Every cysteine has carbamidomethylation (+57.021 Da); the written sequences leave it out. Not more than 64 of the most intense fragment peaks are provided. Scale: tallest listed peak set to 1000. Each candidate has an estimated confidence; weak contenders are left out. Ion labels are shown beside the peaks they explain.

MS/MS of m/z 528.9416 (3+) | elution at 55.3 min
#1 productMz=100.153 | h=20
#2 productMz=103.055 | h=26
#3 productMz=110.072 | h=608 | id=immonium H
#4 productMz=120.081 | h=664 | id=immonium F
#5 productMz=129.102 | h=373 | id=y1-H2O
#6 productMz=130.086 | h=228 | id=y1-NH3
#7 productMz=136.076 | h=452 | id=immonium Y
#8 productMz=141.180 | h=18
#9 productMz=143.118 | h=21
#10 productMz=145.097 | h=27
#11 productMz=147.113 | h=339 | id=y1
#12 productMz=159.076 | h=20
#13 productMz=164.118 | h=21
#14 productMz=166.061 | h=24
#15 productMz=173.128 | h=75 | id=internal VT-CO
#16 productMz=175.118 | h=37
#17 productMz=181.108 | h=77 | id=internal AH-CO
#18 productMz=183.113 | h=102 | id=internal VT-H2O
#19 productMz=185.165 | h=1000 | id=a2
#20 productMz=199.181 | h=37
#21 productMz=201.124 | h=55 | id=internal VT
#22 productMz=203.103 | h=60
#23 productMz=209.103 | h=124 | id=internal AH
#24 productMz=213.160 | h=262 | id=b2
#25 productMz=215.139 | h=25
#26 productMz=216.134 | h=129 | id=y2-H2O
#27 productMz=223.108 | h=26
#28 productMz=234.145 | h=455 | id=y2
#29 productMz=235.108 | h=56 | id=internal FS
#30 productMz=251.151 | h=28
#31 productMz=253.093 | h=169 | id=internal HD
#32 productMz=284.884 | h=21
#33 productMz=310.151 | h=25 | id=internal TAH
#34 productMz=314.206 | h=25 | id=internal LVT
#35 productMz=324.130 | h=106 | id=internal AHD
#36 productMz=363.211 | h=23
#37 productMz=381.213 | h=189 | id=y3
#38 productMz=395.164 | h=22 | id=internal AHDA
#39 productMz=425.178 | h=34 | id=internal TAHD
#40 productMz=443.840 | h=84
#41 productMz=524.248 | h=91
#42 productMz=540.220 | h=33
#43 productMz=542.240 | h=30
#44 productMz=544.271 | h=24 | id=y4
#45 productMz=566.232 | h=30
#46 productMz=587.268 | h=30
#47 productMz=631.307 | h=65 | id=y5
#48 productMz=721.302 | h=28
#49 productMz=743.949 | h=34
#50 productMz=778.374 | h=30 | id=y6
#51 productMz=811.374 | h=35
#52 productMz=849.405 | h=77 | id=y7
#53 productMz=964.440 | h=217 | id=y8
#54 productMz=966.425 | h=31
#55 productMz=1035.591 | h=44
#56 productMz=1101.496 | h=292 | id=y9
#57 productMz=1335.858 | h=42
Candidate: VLVTAHDAFSYFSK [almost certain, 99%]
Matched intensity: 87%; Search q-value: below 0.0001; Protein: Manganese transporter (troA, A0A0B7GTA8); Protein positions: 194-207; Residues the ladder does not order: V1-L2, V3-A5

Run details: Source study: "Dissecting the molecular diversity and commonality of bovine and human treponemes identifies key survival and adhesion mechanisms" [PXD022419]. The sample: material: cell pellet. The sample was digested using trypsin. Analysis was carried out on Q Exactive.